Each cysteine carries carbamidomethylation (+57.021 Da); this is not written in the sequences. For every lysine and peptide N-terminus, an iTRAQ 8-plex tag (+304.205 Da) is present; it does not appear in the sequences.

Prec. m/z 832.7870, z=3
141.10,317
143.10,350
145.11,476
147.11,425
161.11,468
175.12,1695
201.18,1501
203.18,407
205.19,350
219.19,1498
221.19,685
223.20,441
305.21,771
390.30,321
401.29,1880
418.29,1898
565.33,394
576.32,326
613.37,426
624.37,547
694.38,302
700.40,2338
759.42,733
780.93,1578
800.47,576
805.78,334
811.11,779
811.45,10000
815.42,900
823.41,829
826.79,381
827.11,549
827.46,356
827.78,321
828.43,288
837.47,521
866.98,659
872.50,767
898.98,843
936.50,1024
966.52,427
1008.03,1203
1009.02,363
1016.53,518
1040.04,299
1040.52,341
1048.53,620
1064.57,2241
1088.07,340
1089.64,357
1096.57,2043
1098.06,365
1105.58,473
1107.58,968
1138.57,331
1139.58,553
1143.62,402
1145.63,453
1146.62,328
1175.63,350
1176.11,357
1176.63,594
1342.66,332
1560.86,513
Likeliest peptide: LM[+15.9949]EELPSEKDSPDIIR 99%
Mods: oxidation on M2; Explained intensity: 63%; Backbone bonds with an ion: 11 of 15; Source protein: Calmodulin (PHATRDRAFT_30394, B7GAU1); Residues: 398-413; Organism: Phaeodactylum tricornutum; Precursor neutral mass: 2495.339 Da; Order not fixed by the main ion series: P6-E8, P12-D13
Ion assignments:
175.12 y1
305.21 intact tag
390.30 a1
401.29 y3
418.29 b1
565.33 b2
613.37 y5
624.37 y8++
694.38 b3
700.40 y6
759.42 b4-CH4SO
780.93 y11++
811.45 parent-CH4SO+++
815.42 y7
823.41 b4
826.79 parent-H2O+++
827.11 parent-NH3+++
837.47 y12++
872.50 b5-CH4SO
898.98 b10++
936.50 b5
966.52 y14++
1008.03 y15-CH4SO++
1040.04 y15++
1048.53 b13++
1096.57 b14-NH3++
1560.86 y11

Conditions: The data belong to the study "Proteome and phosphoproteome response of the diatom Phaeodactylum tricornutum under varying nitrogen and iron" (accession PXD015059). The sample material stems from Phaeodactylum tricornutum. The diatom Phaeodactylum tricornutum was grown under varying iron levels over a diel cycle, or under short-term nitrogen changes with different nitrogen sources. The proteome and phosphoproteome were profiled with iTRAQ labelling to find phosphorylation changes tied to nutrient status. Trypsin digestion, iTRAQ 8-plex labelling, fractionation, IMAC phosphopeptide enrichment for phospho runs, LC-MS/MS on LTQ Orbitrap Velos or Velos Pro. Conditions of this sample: material: cells. enzyme=trypsin. Data acquired on LTQ Orbitrap Velos.